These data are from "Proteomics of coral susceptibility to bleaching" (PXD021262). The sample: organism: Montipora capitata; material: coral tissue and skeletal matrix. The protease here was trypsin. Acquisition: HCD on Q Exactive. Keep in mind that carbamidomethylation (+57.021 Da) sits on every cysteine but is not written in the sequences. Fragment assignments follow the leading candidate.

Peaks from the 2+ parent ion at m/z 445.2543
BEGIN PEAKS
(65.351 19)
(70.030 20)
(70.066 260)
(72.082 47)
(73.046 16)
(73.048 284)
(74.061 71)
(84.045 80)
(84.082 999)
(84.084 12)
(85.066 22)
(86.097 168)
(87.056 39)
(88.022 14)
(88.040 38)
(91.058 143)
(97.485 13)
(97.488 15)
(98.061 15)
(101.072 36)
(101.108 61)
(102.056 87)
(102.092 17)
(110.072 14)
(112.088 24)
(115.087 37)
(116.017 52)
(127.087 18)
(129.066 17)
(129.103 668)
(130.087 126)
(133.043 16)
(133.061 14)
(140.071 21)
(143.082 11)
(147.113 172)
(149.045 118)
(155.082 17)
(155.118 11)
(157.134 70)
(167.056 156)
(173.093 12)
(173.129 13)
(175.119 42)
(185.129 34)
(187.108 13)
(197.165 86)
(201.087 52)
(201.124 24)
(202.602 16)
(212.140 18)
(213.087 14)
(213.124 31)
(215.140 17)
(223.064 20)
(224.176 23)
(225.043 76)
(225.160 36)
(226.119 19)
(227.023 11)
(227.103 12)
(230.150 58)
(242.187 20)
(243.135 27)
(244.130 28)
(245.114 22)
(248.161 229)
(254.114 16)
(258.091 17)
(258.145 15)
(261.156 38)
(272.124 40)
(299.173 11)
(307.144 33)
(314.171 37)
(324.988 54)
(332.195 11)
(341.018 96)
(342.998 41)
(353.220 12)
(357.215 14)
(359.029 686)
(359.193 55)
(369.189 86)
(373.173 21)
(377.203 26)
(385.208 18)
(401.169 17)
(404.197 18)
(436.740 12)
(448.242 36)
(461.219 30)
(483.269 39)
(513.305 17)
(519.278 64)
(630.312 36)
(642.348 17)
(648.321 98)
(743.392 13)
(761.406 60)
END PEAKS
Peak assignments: 74.06 -> immonium T | 84.05 -> immonium E-H2O | 84.08 -> immonium K-NH3 | 86.10 -> immonium L/I | 101.11 -> a1 | 102.06 -> immonium E | 129.10 -> y1-H2O | 130.09 -> y1-NH3 | 147.11 -> y1 | 213.12 -> b4-NH3²⁺ | 224.18 -> b2-H2O | 225.16 -> b2-NH3 | 230.15 -> y2-H2O | 242.19 -> b2 | 248.16 -> y2 | 359.19 -> y3-H2O | 377.20 -> y3 | 436.74 -> p-NH3²⁺ | 448.24 -> y4 | 513.31 -> b5 | 630.31 -> y6-H2O | 642.35 -> b6 | 648.32 -> y6 | 743.39 -> b7 | 761.41 -> y7
Best candidate: KIAEAETK (0.90); KIEAAETK (0.05)
Two adjacent residues could be the other way round.
Modified residues: none
Mass error: +2.7 ppm
Explained intensity: 47%
Cleavages seen: 6 of 7
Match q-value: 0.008
Observed mass: 888.494 Da
Order not shown by the fragments: A3-E4